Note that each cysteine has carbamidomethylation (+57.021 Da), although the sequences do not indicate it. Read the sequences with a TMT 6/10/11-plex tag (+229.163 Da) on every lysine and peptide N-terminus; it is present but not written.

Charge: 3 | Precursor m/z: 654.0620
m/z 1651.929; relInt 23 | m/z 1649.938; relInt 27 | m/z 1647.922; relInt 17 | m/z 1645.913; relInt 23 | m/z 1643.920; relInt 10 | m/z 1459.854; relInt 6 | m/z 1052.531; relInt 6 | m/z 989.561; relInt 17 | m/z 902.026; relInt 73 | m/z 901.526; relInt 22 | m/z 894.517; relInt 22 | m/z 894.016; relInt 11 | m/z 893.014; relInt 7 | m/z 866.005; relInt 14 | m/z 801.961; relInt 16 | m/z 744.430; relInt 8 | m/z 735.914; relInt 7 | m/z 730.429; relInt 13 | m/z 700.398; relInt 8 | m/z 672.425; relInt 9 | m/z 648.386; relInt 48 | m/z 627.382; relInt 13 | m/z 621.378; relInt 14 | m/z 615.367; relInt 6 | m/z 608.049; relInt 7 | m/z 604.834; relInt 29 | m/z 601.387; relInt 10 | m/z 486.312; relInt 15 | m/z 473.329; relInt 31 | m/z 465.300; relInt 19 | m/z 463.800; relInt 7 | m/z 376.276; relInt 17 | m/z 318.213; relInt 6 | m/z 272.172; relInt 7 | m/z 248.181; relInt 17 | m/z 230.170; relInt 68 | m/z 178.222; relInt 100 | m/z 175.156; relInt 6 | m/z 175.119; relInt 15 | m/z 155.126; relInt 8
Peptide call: GKGNRPGYAGAPK
Estimated confidence: 90%
Not ruled out: none
Elemental formula: C79[13C]12H149N22[15N]3O22 | Bond coverage: 5 of 12 | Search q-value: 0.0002 | Protein: Lupus La protein homolog (Ssb, P32067) | Species: Mus musculus | Measured neutral mass: 1959.164 Da
Marked peaks: 230.170 = whole tag; 648.386 = prec-NH3^3+; 473.329 = y2; 989.561 = y8; 376.276 = y1; 486.312 = b5^2+; 601.387 = y4; 672.425 = y5; 700.398 = b10-NH3^2+; 744.430 = b11^2+; 735.914 = b11-NH3^2+

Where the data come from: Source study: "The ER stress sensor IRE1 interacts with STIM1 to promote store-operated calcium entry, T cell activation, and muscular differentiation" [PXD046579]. The sample was taken from Mus musculus. Sample conditions: strain: mouse embryonic fibroblasts; material: cells; medium: 25 mM glucose medium; extract: Fe-NTA phosphopeptide enrichment; mixed genotypes: IRE1 knockout and IRE1 knockout with IRE1-HA re-expression. Digestion of the proteins employed trypsin. Instrument and fragmentation method: Orbitrap Fusion Lumos, HCD.